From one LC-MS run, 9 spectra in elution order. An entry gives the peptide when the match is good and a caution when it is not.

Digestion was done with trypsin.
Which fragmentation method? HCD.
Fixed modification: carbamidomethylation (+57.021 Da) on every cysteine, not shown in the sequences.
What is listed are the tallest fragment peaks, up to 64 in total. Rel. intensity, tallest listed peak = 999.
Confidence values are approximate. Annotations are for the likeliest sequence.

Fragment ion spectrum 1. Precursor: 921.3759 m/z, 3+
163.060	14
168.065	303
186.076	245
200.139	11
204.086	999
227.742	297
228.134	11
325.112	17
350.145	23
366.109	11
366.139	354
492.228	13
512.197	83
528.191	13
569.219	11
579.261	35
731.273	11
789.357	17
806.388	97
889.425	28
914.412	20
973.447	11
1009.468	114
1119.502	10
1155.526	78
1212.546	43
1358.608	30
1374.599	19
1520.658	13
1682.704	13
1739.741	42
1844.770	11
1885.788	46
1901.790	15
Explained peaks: 168.07: oxonium HexNAc-2H2O; 186.08: oxonium HexNAc-H2O; 200.14: a2; 204.09: oxonium HexNAc; 228.13: b2; 366.14: oxonium HexHexNAc; 492.23: y4; 512.20: oxonium HexHexNAcFuc; 528.19: oxonium Hex2HexNAc; 579.26: y5; 806.39: Y0; 1009.47: Y1; 1155.53: Y1+Fuc; 1212.55: Y2; 1358.61: Y2+Fuc; 1374.60: Y3
Best match: NISSEEK with an N-glycan of about 1956 Da, composition not settled (prob. 90%)

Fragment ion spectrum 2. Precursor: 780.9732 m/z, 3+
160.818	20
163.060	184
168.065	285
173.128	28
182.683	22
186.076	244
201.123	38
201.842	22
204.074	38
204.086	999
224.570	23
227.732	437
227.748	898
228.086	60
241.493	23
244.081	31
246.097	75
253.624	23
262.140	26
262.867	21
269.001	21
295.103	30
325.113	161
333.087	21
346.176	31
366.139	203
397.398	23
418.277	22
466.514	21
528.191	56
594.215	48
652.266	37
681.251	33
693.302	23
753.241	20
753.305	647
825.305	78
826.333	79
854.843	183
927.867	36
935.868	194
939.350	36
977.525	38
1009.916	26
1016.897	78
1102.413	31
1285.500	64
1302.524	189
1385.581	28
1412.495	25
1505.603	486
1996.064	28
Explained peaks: 168.07: oxonium HexNAc-2H2O; 173.13: a2; 186.08: oxonium HexNAc-H2O; 201.12: b2; 204.09: oxonium HexNAc; 262.14: y2; 333.09: internal-CGD; 346.18: b3-H2O; 366.14: oxonium HexHexNAc; 528.19: oxonium Hex2HexNAc; 594.22: y5; 681.25: y6; 753.31: Y1++; 825.31: y8; 826.33: Y1+Fuc++; 854.84: Y2++; 927.87: Y2+Fuc++; 935.87: Y3++; 939.35: y9; 1016.90: Y4++; 1102.41: y10; 1302.52: Y0; 1505.60: Y1
Best match: VTYN(+1038.38)GSSCGDDK (prob. 90%)
Precursor mass error: +1.4 ppm
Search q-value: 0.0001

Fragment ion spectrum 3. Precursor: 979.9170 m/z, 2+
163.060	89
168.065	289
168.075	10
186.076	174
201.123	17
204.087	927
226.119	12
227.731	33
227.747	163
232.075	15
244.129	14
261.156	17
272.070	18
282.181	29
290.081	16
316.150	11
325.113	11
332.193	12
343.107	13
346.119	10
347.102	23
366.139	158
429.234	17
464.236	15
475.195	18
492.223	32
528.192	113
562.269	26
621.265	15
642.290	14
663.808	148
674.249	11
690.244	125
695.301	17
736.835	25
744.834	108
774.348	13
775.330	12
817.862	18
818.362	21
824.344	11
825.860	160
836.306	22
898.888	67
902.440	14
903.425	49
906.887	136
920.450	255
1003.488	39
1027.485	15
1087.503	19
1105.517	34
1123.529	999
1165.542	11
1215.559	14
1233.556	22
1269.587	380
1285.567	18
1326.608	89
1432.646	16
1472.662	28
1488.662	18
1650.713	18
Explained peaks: 168.07: oxonium HexNAc-2H2O; 186.08: oxonium HexNAc-H2O; 201.12: b2; 204.09: oxonium HexNAc; 232.08: internal-CA; 244.13: y2-NH3; 261.16: y2; 272.07: internal-EC-H2O; 282.18: b3-H2O; 290.08: internal-EC; 316.15: internal-SVE; 332.19: y3; 346.12: internal-CAN; 366.14: oxonium HexHexNAc; 429.23: b4; 475.20: y4-NH3; 492.22: y4; 528.19: oxonium Hex2HexNAc; 562.27: Y1++; 621.27: y5; 642.29: b6-H2O; 663.81: Y2++; 736.84: Y2+Fuc++; 744.83: Y3++; 774.35: b7; 825.86: Y4++; 906.89: Y5++; 920.45: Y0; 1123.53: Y1; 1269.59: Y1+Fuc; 1326.61: Y2; 1472.66: Y2+Fuc; 1488.66: Y3; 1650.71: Y4
Best match: LSVECAN(+1038.38)K (prob. 90%)
Precursor mass error: +0.5 ppm
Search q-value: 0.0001

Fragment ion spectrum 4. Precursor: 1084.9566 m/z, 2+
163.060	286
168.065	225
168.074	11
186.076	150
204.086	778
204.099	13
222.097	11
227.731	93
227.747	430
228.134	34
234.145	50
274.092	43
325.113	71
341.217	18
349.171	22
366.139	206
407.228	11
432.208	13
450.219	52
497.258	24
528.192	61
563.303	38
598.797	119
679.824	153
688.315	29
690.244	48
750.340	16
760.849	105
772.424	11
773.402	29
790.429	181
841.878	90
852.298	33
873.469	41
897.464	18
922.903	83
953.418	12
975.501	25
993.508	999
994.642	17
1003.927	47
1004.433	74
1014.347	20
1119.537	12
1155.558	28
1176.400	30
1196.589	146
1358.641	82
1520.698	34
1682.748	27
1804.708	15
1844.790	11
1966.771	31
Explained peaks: 168.07: oxonium HexNAc-2H2O; 186.08: oxonium HexNAc-H2O; 204.09: oxonium HexNAc; 228.13: b2; 234.15: y2; 341.22: b3; 349.17: y3; 366.14: oxonium HexHexNAc; 432.21: y4-H2O; 450.22: y4; 497.26: Y1++; 528.19: oxonium Hex2HexNAc; 563.30: y5; 598.80: Y2++; 679.82: Y3++; 760.85: Y4++; 790.43: Y0; 841.88: Y5++; 993.51: Y1; 1196.59: Y2; 1358.64: Y3; 1520.70: Y4; 1682.75: Y5
Best match: LN(+1378.48)LTDSK (prob. 90%)
Precursor mass error: -0.1 ppm
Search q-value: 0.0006

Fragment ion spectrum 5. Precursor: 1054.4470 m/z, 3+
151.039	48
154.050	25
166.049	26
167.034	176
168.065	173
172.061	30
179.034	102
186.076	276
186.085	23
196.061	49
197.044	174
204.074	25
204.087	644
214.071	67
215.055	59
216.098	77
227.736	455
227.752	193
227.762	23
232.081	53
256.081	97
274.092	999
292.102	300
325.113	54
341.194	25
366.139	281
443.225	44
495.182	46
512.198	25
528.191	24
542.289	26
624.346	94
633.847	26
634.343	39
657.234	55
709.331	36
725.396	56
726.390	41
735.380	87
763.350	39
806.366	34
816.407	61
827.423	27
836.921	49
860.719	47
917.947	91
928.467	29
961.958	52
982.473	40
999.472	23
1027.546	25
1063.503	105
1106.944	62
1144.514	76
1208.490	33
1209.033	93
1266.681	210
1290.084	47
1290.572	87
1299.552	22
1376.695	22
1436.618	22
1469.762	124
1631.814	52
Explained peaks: 168.07: oxonium HexNAc-2H2O; 186.08: oxonium HexNAc-H2O; 204.09: oxonium HexNAc; 216.10: b2; 274.09: oxonium NeuAc-H2O; 292.10: oxonium NeuAc; 341.19: y3; 366.14: oxonium HexHexNAc; 443.23: b4; 528.19: oxonium Hex2HexNAc; 542.29: b5; 624.35: y6; 633.85: Y0++; 634.34: Y0++ isotope; 657.23: oxonium HexHexNAcNeuAc; 725.40: y7; 735.38: Y1++; 827.42: b8; 1266.68: Y0; 1469.76: Y1
Best match: NTNLVTPSVGHK with O-linked sugar of composition HexNAc2Hex2NeuAc4 (+1894.646 Da); the site is not settled (prob. 90%)

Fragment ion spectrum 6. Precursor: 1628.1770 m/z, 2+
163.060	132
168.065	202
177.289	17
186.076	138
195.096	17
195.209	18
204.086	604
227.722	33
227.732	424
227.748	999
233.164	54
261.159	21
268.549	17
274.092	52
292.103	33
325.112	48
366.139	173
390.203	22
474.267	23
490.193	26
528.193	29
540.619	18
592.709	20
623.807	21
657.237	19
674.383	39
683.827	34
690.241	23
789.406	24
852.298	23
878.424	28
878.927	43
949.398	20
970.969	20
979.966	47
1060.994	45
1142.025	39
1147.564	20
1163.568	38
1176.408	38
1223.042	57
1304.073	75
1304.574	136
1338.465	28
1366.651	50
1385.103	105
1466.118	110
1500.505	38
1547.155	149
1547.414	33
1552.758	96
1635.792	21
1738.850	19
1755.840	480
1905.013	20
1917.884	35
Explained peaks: 168.07: oxonium HexNAc-2H2O; 186.08: oxonium HexNAc-H2O; 204.09: oxonium HexNAc; 233.16: a2; 261.16: b2; 366.14: oxonium HexHexNAc; 390.20: b3; 474.27: y4; 490.19: internal-PYND; 528.19: oxonium Hex2HexNAc; 674.38: y6; 789.41: y7; 878.42: Y1++; 878.93: Y1++ isotope; 949.40: b8-NH3; 979.97: Y2++; 1060.99: Y3++; 1142.03: Y4++; 1163.57: y10; 1223.04: Y5++; 1552.76: Y0; 1755.84: Y1
Best match: FLEPYNDSIQAQK carrying about 1703 Da of N-glycan of unsettled composition (prob. 90%)

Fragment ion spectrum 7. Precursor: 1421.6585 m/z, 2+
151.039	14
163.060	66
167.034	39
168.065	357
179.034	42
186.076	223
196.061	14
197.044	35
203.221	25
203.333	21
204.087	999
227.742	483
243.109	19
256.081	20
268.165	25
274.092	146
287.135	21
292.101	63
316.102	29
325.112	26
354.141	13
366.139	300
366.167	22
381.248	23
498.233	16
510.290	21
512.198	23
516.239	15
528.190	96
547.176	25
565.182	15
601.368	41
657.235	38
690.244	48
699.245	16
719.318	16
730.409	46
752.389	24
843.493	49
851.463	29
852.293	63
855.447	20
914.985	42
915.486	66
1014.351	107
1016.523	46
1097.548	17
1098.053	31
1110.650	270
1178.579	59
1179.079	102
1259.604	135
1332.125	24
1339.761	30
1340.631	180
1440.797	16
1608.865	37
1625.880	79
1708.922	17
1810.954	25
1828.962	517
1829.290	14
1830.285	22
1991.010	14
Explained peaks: 168.07: oxonium HexNAc-2H2O; 186.08: oxonium HexNAc-H2O; 204.09: oxonium HexNAc; 243.11: internal-GGQ; 268.17: internal-PGI; 287.14: b3; 366.14: oxonium HexHexNAc; 381.25: internal-PGII; 498.23: b5-H2O; 510.29: internal-PGIIE; 516.24: b5; 528.19: oxonium Hex2HexNAc; 601.37: y6; 730.41: y7; 843.49: y8; 914.99: Y1++; 915.49: Y1++ isotope; 1016.52: Y2++; 1097.55: Y3++; 1098.05: Y3++ isotope; 1110.65: y11; 1178.58: Y4++; 1179.08: Y4++ isotope; 1259.60: Y5++; 1339.76: y13; 1440.80: y14; 1625.88: Y0; 1828.96: Y1
Best match: ANTTQPGIIEGGQVLK with an N-glycan of about 1216 Da, composition not settled (prob. 90%)

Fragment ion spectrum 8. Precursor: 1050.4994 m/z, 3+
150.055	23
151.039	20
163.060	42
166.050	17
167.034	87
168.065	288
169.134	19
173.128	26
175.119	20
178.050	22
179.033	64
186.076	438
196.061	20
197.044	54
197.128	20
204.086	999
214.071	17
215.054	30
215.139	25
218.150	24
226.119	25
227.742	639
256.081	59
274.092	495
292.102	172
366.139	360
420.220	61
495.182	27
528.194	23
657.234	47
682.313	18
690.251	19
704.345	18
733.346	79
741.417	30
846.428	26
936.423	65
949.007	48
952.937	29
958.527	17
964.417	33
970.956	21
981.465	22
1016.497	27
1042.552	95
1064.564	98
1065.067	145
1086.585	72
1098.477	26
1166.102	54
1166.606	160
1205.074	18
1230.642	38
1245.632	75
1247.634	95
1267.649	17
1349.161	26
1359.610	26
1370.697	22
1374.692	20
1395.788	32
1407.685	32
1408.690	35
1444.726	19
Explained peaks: none
Best match: no reliable match

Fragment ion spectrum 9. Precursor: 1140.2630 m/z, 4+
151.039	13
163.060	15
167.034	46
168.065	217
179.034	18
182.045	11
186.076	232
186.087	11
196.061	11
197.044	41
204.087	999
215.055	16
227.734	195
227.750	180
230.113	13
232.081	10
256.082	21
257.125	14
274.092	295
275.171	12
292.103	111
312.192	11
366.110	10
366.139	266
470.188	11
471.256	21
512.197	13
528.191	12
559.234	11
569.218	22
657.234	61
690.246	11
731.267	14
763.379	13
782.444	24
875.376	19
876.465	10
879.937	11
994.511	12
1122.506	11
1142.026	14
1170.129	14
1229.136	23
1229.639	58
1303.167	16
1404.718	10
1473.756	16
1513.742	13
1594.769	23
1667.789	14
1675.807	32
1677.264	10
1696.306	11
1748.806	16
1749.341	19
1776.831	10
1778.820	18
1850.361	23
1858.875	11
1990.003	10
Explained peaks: none
Best match: no confident match